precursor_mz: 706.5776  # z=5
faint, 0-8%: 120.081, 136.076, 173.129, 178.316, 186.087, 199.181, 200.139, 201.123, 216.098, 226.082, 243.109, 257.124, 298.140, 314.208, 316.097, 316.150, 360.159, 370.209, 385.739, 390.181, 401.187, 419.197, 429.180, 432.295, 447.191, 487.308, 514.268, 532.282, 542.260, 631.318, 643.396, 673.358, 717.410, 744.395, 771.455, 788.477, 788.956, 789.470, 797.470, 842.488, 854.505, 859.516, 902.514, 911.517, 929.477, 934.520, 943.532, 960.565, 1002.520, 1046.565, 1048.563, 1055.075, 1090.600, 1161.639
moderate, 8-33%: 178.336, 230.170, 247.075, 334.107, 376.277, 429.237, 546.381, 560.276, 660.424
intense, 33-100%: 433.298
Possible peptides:
* MDSLLIAGQINTYC(+57.02)QNIK(+229.16)EFTAQNLGK(+229.16) 99%
Modifications: carbamidomethylation on C14, a TMT 6/10/11-plex tag on K18 and a TMT 6/10/11-plex tag on K27; Theoretical neutral mass: 3527.8522 Da; Error: -0.2 ppm; Bonds covered: 16 of 26; Protein: Eukaryotic translation initiation factor 3 subunit H (EIF3H, O15372); Residues: 314-340; Taxon: Homo sapiens; Measured neutral mass: 3527.852 Da
Annotation: y2 433.298; y3 546.381; y4 660.424; b5 560.276; y1 376.277; cleaved tag 230.170; b3 334.107; int(DSLL) 429.237; b2 247.075; imm Y 136.076; int(AGQ) 257.124; b3-H2O 316.097; int(DSL-H2O) 298.140; b4-H2O 429.180; y10 2+ 797.470; y5 788.477; y5-NH3 771.455; int(GQ) 186.087; b4 447.191; int(IAGQ) 370.209; b6 673.358; y6 859.516; y4-NH3 643.396; int(SLL) 314.208; y10-NH3 2+ 788.956; y6-NH3 842.488; imm F 120.081; int(K(+229.16)E) 487.308; int(QN) 243.109; a5 532.282; y14-NH3 2+ 1046.565; int(DSL) 316.150; b9 929.477; a4 419.197; y7 960.565; int(SL-CO) 173.129; y14 2+ 1055.075; y12-NH3 2+ 902.514; b7 744.395; b5-H2O 542.260; y7-NH3 943.532; int(NT) 216.098; int(SL) 201.123; y8-NH3 1090.600

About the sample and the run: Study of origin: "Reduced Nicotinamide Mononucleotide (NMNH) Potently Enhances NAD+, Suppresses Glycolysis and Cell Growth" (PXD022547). The sample was prepared from Homo sapiens. The sample: material: cultured cells. The peptides come from proteins digested with trypsin. Data were collected with HCD fragmentation on Orbitrap Fusion Lumos.